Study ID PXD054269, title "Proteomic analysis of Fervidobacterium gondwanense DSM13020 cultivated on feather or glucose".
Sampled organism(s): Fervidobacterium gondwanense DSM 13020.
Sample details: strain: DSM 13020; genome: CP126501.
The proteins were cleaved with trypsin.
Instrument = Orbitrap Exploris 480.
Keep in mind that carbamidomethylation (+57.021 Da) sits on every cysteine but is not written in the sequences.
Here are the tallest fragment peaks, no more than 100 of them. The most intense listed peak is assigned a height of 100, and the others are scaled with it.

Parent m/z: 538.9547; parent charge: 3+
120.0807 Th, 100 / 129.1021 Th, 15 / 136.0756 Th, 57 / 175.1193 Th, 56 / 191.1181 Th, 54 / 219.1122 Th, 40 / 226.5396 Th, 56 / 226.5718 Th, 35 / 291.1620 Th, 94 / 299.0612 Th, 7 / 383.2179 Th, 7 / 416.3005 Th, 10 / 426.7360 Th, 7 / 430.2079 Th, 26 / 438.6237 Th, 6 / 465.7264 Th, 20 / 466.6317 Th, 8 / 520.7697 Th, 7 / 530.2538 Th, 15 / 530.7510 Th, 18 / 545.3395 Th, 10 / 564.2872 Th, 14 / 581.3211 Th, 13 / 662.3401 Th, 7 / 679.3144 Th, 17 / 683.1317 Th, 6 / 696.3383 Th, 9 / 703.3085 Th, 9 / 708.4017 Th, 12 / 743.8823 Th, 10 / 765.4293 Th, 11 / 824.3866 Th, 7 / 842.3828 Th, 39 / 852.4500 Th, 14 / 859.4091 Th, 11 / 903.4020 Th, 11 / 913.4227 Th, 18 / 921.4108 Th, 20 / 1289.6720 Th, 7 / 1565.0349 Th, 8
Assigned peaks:
175.1193  y(1)
416.3005  y(3)
545.3395  y(4)
708.4017  y(5)
765.4293  y(6)
383.2179  y(6)²⁺
852.4500  y(7)
426.7360  y(7)²⁺
520.7697  y(9)²⁺
743.8823  y(13)²⁺
662.3401  b(6)
120.0807  immonium F
136.0756  immonium Y
Suggested sequence: KPTFTSTSGYEIKR - very strong, 99%
PTMs: none | Mass error: +0.6 ppm | Intensity explained: 35% | Backbone bonds with an ion: 9 of 13 | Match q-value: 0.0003 | Organism: Fervidobacterium gondwanense | Neutral mass: 1613.842 Da